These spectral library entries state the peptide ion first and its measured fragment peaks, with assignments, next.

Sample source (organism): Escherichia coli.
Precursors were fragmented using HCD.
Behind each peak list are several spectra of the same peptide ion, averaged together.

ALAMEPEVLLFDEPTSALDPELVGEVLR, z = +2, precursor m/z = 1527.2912
#1 211.1441,3%
#2 226.1187,7%
#3 229.1547,5%
#4 244.1295,5%
#5 256.1657,10% = b3
#6 332.1275,5% = int AME
#7 339.2030,3%
#8 344.1816,5%
#9 365.2180,4%
#10 387.2054,3% = b4
#11 387.2717,3% = y3
#12 397.2076,5% = int ALDP
#13 403.1640,4%
#14 428.2137,3%
#15 437.2033,4%
#16 440.2552,6%
#17 488.2534,4% = a5
#18 510.2944,4%
#19 516.2467,8% = b5
#20 550.2884,4%
#21 552.3402,7% = int PEVLL
#22 573.3374,17% = y5
#23 583.3280,9%
#24 584.3209,4%
#25 594.3252,4%
#26 595.3174,4%
#27 623.3774,4%
#28 638.3476,4%
#29 639.3408,3%
#30 641.3291,4%
#31 672.4073,6% = y6
#32 742.3409,4% = b7
#33 785.4939,6% = y7
#34 823.4495,4%
#35 825.4443,3%
#36 827.4294,7%
#37 841.4113,12% = b8
#38 852.4808,4%
#39 926.4986,16% = a9
#40 954.4976,12% = b9
#41 1011.5840,100% = y9
#42 1032.6025,5%
#43 1064.5309,6%
#44 1067.5786,7% = b10
#45 1126.6115,12% = y10
#46 1177.6123,3%
#47 1178.6107,3%
#48 1239.6993,7% = y11
#49 1310.7366,6% = y12
#50 1311.7238,5% = y12 13C
#51 1361.7616,4%
#52 1397.7627,5% = y13
#53 1518.7455,3%
#54 1595.8673,42% = y15
#55 1706.8925,4% = y16-H2O
#56 1724.9108,15% = y16
#57 1839.9478,21% = y17
#58 1841.8969,10%
#59 1933.8632,3%
#60 1987.0127,24% = y18
#61 2014.9807,4%
#62 2100.0857,15% = y19
#63 2213.1753,10% = y20
#64 2538.3262,7%
How sure: 0.99

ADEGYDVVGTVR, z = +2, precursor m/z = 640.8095
#1 101.0714,22%
#2 102.0554,28% = E immonium
#3 104.0533,8%
#4 110.0717,22%
#5 115.0870,10%
#6 120.0811,15%
#7 129.1025,26%
#8 130.0865,8%
#9 136.0758,47% = Y immonium
#10 141.0660,31%
#11 143.1180,5%
#12 147.1130,13%
#13 155.0816,5%
#14 157.1337,7%
#15 159.0766,35% = a2
#16 169.0609,6% = b2-H2O
#17 169.0973,5%
#18 173.1286,10% = int TV-CO
#19 175.1192,34% = y1
#20 185.1286,5%
#21 185.1650,19%
#22 186.0875,4%
#23 187.0715,87% = b2
#24 187.1075,4%
#25 193.0973,6% = int GY-CO
#26 197.1286,5%
#27 201.1235,11% = int TV
#28 215.1391,7%
#29 217.0820,7% = int DE-CO
#30 221.0922,4% = int GY
#31 226.1188,20%
#32 228.1343,5%
#33 240.1345,5%
#34 245.0769,17% = int DE
#35 257.1609,4% = y2-NH3
#36 274.1874,8% = y2
#37 279.0976,5% = int YD
#38 302.0982,19% = int DEG
#39 304.1294,6%
#40 305.1128,9%
#41 316.1141,9% = b3
#42 332.1246,11% = int EGY-H2O
#43 336.1190,7% = int GYD
#44 350.1346,5% = int EGY
#45 355.1245,9% = b4-H2O
#46 373.1353,10% = b4
#47 375.2355,7% = y3
#48 414.2430,7% = y4-H2O
#49 415.2305,7% = y4-NH3
#50 432.2568,74% = y4
#51 434.1564,7%
#52 447.1511,19%
#53 490.1935,4%
#54 508.2040,9%
#55 514.2991,4% = y5-NH3
#56 518.2276,5%
#57 531.3253,79% = y5
#58 546.2201,5%
#59 630.3939,54% = y6
#60 745.4206,100% = y7
#61 908.4837,33% = y8
#62 965.5054,66% = y9
#63 1076.5378,7% = y10-H2O
#64 1094.5483,15% = y10
How sure: 0.99

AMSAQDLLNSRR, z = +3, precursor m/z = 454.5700
#1 101.0718,8% = Q immonium
#2 102.0557,5%
#3 104.0536,9% = M immonium
#4 110.0720,9%
#5 112.0876,4% = R-NH3 immonium
#6 120.0815,12%
#7 127.0872,78%
#8 129.1029,12%
#9 130.0869,5%
#10 131.0820,8% = int SA-CO
#11 136.0762,7%
#12 143.1185,6%
#13 147.1134,7%
#14 155.0820,4%
#15 157.1341,11%
#16 159.0772,5% = int SA
#17 169.1345,2%
#18 171.1134,3%
#19 173.1290,3%
#20 175.0907,41% = a2
#21 175.1188,15% = y1
#22 185.1292,5%
#23 185.1658,4%
#24 186.0590,2%
#25 186.1242,4%
#26 187.1081,2%
#27 199.1810,4%
#28 200.1036,4% = int AQ
#29 201.1239,3%
#30 203.0665,2%
#31 203.0855,11% = b2
#32 204.1348,5%
#33 207.1131,10%
#34 213.1607,2%
#35 215.1395,3%
#36 244.0933,3% = int QD
#37 244.1663,2%
#38 272.1070,2% = b3-H2O
#39 290.1181,2% = b3
#40 323.1954,1% = y5^2+
#41 379.7365,33% = y6^2+
#42 401.2275,2% = y3-NH3
#43 402.1634,3% = int SAQD
#44 437.2510,7% = y7^2+
#45 483.7613,2%
#46 492.7674,5% = y8-NH3^2+
#47 501.2802,10% = y8^2+
#48 515.2703,7% = y4-NH3
#49 532.2969,2% = y4
#50 536.7981,15% = y9^2+
#51 565.3063,2%
#52 571.3089,5% = y10-H2O^2+
#53 571.8041,5% = y10-NH3^2+
#54 580.3142,100% = y10^2+
#55 585.3044,5%
#56 628.3545,6% = y5-NH3
#57 636.8286,4% = y11-H2O^2+
#58 645.3802,1% = y5
#59 645.8348,9% = y11^2+
#60 741.4387,3% = y6-NH3
#61 856.4656,5% = y7-NH3
#62 984.5252,1% = y8-NH3
#63 985.5110,3%
#64 1003.5167,2%
How sure: 0.99

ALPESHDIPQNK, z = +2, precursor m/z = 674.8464
#1 110.0715,15% = H immonium
#2 115.0868,4%
#3 129.1023,38% = y1-H2O
#4 130.0864,12% = y1-NH3
#5 136.0758,11%
#6 147.1128,23% = y1
#7 157.1335,74% = a2
#8 175.1190,15%
#9 185.1284,16% = b2
#10 198.1237,5% = int PQ-CO
#11 199.1077,21% = int PE-CO
#12 209.0920,5% = int PE-H2O
#13 225.0982,7% = int SH
#14 226.1186,27% = int PQ
#15 227.1026,28% = int PE
#16 243.1451,4% = y2-H2O
#17 244.1289,10% = y2-NH3
#18 253.0933,7% = int HD
#19 261.1556,40% = y2
#20 314.1347,14% = int PES
#21 340.1250,13% = int SHD
#22 340.1608,11% = int PQN
#23 341.1456,4%
#24 366.1770,5% = int HDI
#25 371.2034,4% = y3-H2O
#26 372.1873,8% = y3-NH3
#27 389.2148,5% = y3
#28 423.1986,6%
#29 426.2224,6% = y7^2+
#30 451.1927,5% = int PESH
#31 451.2329,7%
#32 452.2145,5%
#33 453.2093,8% = int SHDI
#34 468.2562,7% = y4-H2O
#35 469.2403,13% = y4-NH3
#36 486.2669,100% = y4
#37 548.2097,8%
#38 566.2203,63% = int PESHD
#39 574.2759,5% = y10-NH3^2+
#40 582.7858,42% = y10^2+
#41 599.3511,18% = y5
#42 651.3094,13%
#43 661.2940,8%
#44 680.3071,15%
#45 714.3780,12% = y6
#46 750.3412,11% = b7
#47 851.4376,9% = y7
#48 863.4261,10% = b8
#49 904.4165,7%
#50 938.4691,15% = y8
#51 1018.4587,3%
#52 1067.5118,5% = y9
#53 1164.5645,19% = y10
How sure: 0.99

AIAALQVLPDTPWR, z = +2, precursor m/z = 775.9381
#1 110.0714,3%
#2 120.0810,9%
#3 129.1023,6%
#4 136.0754,8%
#5 143.0815,2% = int AA
#6 157.1336,27% = a2
#7 159.0915,3% = W immonium
#8 175.1190,10% = y1
#9 183.1492,3% = int LP-CO
#10 185.0924,4%
#11 200.1392,2% = int QV-CO
#12 201.1232,2%
#13 211.1441,8% = int LP
#14 212.1028,4%
#15 214.1185,3%
#16 215.1390,2%
#17 228.1343,4% = int QV
#18 230.1136,4%
#19 242.1498,14% = int LQ
#20 257.1687,6%
#21 282.1809,4%
#22 284.1605,5%
#23 299.2073,14% = a4
#24 313.1870,12% = int ALQ
#25 324.2280,3%
#26 327.2026,64% = b4
#27 341.2553,2%
#28 355.2342,3%
#29 369.2500,6% = int IAAL
#30 384.2232,8% = int AALQ
#31 386.1936,2%
#32 395.2255,3%
#33 395.2694,4%
#34 412.2507,5% = int ALQV
#35 412.2964,7% = a5
#36 426.2702,5%
#37 438.2310,3%
#38 440.2868,16% = b5
#39 441.2256,5% = y3-NH3
#40 455.2571,6%
#41 458.2515,12% = y3
#42 466.2666,6%
#43 483.2932,8%
#44 497.3071,2%
#45 515.2731,5%
#46 537.3031,5%
#47 539.3559,4%
#48 547.2934,3% = y9-H2O^2+
#49 554.3296,9%
#50 559.2987,57% = y4
#51 568.3440,9% = b6
#52 667.4142,15% = b7
#53 674.3250,4% = y5
#54 754.3523,5% = y6-NH3
#55 771.3781,100% = y6
#56 780.4974,2% = b8
#57 884.4623,64% = y7
#58 983.5306,52% = y8
#59 1093.5769,6% = y9-H2O
#60 1094.5662,12% = y9-NH3
#61 1111.5894,50% = y9
#62 1224.6737,22% = y10
#63 1295.7113,8% = y11
#64 1366.7487,7% = y12
How sure: 0.99

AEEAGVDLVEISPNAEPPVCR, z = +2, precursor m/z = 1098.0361
#1 173.0919,5% = a2
#2 175.1191,10% = y1
#3 186.1236,9%
#4 201.0870,18% = b2
#5 272.1241,5% = int GVD
#6 311.1710,10%
#7 330.1296,16% = b3
#8 339.1663,5%
#9 343.1612,6% = int AGVD
#10 454.1970,6%
#11 554.2757,13% = y5-NH3
#12 571.3019,100% = y5
#13 672.2846,8% = b7
#14 785.3707,12% = b8
#15 982.4769,46% = y9
#16 1069.5103,67% = y10
#17 1182.5939,28% = y11
#18 1311.6373,50% = y12
#19 1410.7059,26% = y13
#20 1523.7892,13% = y14
#21 1638.8197,23% = y15
How sure: 0.99